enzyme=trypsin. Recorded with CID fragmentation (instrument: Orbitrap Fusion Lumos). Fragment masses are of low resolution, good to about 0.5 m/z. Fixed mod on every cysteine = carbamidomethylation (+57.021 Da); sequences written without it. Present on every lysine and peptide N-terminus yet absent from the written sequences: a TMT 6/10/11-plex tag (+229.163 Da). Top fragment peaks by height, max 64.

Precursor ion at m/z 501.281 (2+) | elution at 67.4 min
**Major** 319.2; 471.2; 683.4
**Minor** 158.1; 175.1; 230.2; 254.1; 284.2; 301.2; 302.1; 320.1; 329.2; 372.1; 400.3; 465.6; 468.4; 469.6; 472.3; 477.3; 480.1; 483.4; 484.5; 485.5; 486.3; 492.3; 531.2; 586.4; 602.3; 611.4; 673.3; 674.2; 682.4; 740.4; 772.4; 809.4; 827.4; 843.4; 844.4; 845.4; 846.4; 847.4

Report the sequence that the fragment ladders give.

Precursor m/z = 501.281, charge = 2+, neutral mass = 1000.547 Da.

y ladder from the C-terminus, baseline water + proton = 19.018:
y1 175.1: +156.1 = R
y3 319.2: +144.1 = tentatively G + S, order unknown
y5 531.2: +212.0 = tentatively D + P, or L/I + V, order unknown
y6 602.3: +71.1 = A
y7 673.3: +71.0 = A
Intact peptide (MH+) less the final y ion: 328.3 = V with the terminal +229.16

The b ions, taken from the N-terminus, build up from a proton (1.007):
b1 329.2: +328.2 = V with the terminal +229.16
b2 400.3: +71.1 = A
b3 471.2: +70.9 = A
b5 683.4: +212.2 = tentatively D + P, or L/I + V, order unknown
b6 740.4: +57.0 = G
b7 827.4: +87.0 = S
From the final b ion to the whole peptide (MH+ minus water): 156.1 = R

These singly charged ions give only part of the sequence: VAA[212.2 Da]GSR.

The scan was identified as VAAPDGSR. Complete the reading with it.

Gap 212.2 -> PD (212.080)
Calculated mass 1000.550 Da; observed 1000.547 Da.

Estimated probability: 0.99
Labelled peaks: {"b5": 683.4, "y3": 319.2, "b3": 471.2, "y7": 673.3, "precursor-H2O²⁺": 492.3, "b1": 329.2, "a1 or y3-H2O": 301.2, "b2": 400.3, "b7": 827.4, "y1": 175.1, "y5": 531.2, "y6": 602.3, "b6": 740.4, "y7 isotope": 674.2, "b3 isotope": 472.3, "b7-H2O": 809.4}